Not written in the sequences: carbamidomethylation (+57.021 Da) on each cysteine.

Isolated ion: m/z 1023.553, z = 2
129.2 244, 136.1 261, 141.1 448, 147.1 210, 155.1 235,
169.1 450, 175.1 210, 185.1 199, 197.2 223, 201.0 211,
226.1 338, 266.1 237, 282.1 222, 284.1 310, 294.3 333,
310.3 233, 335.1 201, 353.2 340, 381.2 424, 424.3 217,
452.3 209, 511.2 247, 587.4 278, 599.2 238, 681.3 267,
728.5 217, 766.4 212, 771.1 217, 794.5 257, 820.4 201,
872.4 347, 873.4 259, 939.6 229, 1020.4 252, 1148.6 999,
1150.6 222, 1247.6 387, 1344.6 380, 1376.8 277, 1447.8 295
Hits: none found
Neutral mass: 2045.091 Da

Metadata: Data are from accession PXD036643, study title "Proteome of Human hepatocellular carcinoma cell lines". The sample under study is from Homo sapiens. Digestion of the proteins employed trypsin. Instrument: Q Exactive HF; fragmentation: HCD. Fragments were measured at unit resolution, so match them within 0.5 m/z.